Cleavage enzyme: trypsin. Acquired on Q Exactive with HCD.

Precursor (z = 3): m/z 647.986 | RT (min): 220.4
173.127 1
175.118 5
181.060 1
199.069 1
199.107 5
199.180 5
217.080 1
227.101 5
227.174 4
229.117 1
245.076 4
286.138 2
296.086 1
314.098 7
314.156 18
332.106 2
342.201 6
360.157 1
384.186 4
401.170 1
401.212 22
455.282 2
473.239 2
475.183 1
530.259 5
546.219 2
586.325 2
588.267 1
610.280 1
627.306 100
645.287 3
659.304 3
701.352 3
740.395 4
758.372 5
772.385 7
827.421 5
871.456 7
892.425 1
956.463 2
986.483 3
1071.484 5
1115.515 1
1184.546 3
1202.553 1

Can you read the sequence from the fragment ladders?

The precursor ion (m/z 647.986, charge 3+) has a neutral mass of 1940.936 Da.

Series: y; read from: C-terminus; start: water plus a proton (19.018):
y1 175.118: +156.100 = R
y3 401.212: +226.094 = possibly E + P (order not shown)
y4 530.259: +129.047 = E
y5 627.306: +97.047 = P
y6 740.395: +113.089 = L/I
y7 827.421: +87.026 = S
y8 956.463: +129.042 = E
y9 1071.484: +115.021 = D
Gap between the last y ion and the whole peptide (MH+): 870.46 = a gap, left open

b ladder, starting at 1.007 for a proton, read from the N-terminus:
b2 227.174: +226.167 = perhaps L/I + L/I
b3 342.201: +115.027 = D
b4 455.282: +113.081 = L/I
b5 586.325: +131.043 = M
b6 701.352: +115.027 = D
b7 772.385: +71.033 = A
b8 871.456: +99.071 = V
b9 986.483: +115.027 = D
b10 1115.515: +129.032 = E
b11 1202.553: +87.038 = S

Sequence with mass gaps: (226.167 Da)DLMDAVDESLPE(226.094 Da)R. L stands for leucine or isoleucine, which have the same mass.

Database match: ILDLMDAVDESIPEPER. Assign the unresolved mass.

226.167 Da is IL, whose residues add up to 226.168.
226.094 Da is PE, whose residues add up to 226.095.
The peptide's calculated mass is 1940.940 Da.

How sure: 0.99
Peak annotations: 627.306 = y5, 401.212 = y3, 314.156 = y5++, 314.098 = int DES-H2O, 772.385 = b7, 871.456 = b8, 342.201 = b3, 199.180 = a2, 175.118 = y1, 530.259 = y4, 227.101 = int PE, 827.421 = y7, 199.107 = int PE-CO, 1071.484 = y9, 740.395 = y6, 227.174 = b2, 384.186 = y3-NH3, 245.076 = int DE, 701.352 = b6, 1184.546 = b11-H2O, 986.483 = b9, 586.325 = b5, 473.239 = int LDLM, 455.282 = b4, 956.463 = y8, 332.106 = int DES, 286.138 = int DAV, 229.117 = int LD, 199.069 = int ES-H2O, 360.157 = int DLM, 610.280 = y5-NH3, 1115.515 = b10, 1202.553 = b11, 217.080 = int ES, 475.183 = int DLMD